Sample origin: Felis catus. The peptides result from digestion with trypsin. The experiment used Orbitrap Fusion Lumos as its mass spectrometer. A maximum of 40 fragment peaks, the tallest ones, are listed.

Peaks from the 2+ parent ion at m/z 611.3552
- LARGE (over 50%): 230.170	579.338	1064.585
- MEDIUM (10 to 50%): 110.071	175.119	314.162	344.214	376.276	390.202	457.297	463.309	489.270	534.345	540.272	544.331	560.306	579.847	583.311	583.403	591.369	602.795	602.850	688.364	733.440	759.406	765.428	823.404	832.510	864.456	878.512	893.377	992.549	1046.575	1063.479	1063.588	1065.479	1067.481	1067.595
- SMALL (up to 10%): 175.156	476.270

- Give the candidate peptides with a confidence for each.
  (+229.16)-C(+57.02)VAQASK(+229.16)
Match probability: 0.99

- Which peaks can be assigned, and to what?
  cleaved tag (230.170), y1 (376.276), b1 (390.202), y2 (463.309), b2 (489.270), y3 (534.345), b3 (560.306), b4 (688.364), y5 (733.440), b5 (759.406), y6 (832.510)

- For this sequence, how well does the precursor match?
  The theoretical m/z is 611.3549, which gives an error of +0.5 ppm.

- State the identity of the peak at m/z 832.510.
  The identity of the m/z 832.510 peak is y6: the last 6 residues (VAQASK), charge 1+.

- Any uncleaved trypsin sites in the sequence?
  There are none.